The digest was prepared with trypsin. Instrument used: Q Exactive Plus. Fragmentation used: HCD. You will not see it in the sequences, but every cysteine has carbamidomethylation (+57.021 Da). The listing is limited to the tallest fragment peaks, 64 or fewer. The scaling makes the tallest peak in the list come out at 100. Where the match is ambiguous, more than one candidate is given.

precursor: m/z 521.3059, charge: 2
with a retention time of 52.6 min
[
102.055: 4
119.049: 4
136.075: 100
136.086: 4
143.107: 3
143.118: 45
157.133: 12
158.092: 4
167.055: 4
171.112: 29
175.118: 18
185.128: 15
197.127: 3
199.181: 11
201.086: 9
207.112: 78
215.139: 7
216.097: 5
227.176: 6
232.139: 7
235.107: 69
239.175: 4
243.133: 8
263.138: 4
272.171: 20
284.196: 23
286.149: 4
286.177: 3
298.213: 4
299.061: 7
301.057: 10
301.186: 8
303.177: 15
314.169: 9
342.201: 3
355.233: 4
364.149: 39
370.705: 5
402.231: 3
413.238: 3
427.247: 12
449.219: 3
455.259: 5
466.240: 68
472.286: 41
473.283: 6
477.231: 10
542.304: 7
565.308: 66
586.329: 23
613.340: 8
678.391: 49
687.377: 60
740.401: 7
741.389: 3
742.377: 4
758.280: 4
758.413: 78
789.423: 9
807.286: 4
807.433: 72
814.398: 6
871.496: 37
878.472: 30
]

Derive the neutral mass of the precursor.
1040.597 Da, obtained as 2 × (m/z − 1.00728).

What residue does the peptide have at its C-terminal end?
Arginine, R.

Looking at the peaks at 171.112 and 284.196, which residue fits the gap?
Measured gap 113.084 versus residue mass 113.084: a match to leucine or isoleucine (L/I).

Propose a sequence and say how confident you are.
1. GIIATNPSLR [99%]

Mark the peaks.
175.118 y1
472.286 y4
586.329 y5
687.377 y6
758.413 y7
871.496 y8
171.112 b2
284.196 b3
355.233 b4
158.092 y1-NH3
455.259 y4-NH3
740.401 y7-H2O
741.389 y7-NH3
370.705 y7-H2O²⁺
427.247 y8-H2O²⁺
143.118 a2
286.177 int(IAT)
298.213 int(IIA)
Likely also present: YAELVYAGR, charge 2, m/z 521.27; its peaks: y2 232.139, b2 235.107, y3 303.177, b3 364.149, y4 466.240, b4 477.231, y5 565.308, y6 678.391, y7 807.433, y8 878.472